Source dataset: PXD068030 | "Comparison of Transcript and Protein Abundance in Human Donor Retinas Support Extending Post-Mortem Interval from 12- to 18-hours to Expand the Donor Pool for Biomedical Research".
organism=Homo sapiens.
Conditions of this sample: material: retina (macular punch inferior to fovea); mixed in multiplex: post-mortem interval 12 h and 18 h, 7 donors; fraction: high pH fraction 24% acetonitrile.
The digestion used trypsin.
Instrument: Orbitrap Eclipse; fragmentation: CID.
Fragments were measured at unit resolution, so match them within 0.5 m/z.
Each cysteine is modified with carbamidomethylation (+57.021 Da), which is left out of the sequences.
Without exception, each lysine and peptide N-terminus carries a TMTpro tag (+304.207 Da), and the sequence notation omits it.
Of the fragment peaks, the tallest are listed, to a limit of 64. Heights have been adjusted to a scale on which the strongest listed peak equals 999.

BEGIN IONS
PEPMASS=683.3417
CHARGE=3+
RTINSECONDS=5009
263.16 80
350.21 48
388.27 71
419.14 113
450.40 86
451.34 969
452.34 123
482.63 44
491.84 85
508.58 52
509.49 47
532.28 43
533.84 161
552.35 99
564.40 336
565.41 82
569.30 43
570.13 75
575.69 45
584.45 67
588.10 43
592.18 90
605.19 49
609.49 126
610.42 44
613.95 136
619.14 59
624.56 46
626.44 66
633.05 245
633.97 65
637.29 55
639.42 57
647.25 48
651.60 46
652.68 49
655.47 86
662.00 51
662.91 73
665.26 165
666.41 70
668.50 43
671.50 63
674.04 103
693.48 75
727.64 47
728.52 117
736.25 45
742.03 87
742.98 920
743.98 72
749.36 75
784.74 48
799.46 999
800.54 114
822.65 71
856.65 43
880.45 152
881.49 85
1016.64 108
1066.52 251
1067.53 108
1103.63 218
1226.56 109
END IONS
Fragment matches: y1 451.34 | y2 564.40 | y3 693.48 | y4 822.65 | y5²⁺ 491.84 | b3 749.36 | b4 880.45 | b5 1066.52 | b5²⁺ 533.84 | b6 1226.56 | b6²⁺ 613.95 | b8²⁺ 742.98 | b9²⁺ 799.46 | y1+i 452.34 | y2+i 565.41 | b4+i 881.49 | b5+i 1067.53
Ranked matches:
- EWEMWCEELK, probability 99%
Chemical formula: C80[13C]14H140N16[15N]4O26S2; Intensity explained: 57%; Bond coverage: 7 of 9; Measured neutral mass: 2047.003 Da; Stretches of unproven order: E1-E3